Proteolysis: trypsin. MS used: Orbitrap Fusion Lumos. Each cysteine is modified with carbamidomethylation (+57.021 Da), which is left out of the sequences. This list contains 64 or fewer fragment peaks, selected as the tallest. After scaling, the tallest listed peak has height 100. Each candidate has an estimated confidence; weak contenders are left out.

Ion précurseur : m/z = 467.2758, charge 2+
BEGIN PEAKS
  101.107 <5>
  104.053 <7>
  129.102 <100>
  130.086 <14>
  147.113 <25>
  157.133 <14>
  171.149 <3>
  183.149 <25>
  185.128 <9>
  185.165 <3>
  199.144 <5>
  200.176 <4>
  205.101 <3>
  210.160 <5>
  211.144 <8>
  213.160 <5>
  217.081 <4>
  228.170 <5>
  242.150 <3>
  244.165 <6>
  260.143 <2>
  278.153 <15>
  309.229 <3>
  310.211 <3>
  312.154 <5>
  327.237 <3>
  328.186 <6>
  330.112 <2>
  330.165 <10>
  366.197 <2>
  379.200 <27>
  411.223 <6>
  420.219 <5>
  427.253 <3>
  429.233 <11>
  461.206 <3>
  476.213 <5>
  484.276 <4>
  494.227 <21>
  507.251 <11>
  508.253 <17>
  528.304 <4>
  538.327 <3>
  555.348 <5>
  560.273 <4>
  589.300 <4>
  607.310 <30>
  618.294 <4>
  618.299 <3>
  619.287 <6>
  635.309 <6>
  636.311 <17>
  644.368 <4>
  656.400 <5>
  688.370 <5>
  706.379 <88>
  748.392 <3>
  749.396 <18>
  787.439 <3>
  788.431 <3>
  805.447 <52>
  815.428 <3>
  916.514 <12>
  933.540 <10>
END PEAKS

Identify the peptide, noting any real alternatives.
KVVLDTMK
Confidence: 0.99

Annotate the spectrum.
101.107,a1
104.053,imm(M)
129.102,y1-H2O
130.086,y1-NH3
147.113,y1
171.149,VV-CO internal
185.165,VL-CO internal
199.144,VV internal
200.176,a2
210.160,b2-H2O
211.144,b2-NH3
213.160,VL internal
217.081,DT internal
228.170,b2
260.143,y2-H2O
278.153,y2
309.229,b3-H2O
310.211,b3-NH3
312.154,LDT-H2O internal
327.237,b3
328.186,VLD internal
330.165,LDT internal
379.200,y3
427.253,VVLD internal
429.233,VLDT internal
461.206,LDTM internal
476.213,y4-H2O
494.227,y4
538.327,b5-NH3
555.348,b5
589.300,y5-H2O
607.310,y5
656.400,b6
688.370,y6-H2O
706.379,y6
787.439,b7
805.447,y7
933.540,p

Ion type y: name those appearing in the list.
y1, y2, y3, y4, y5, y6 and y7.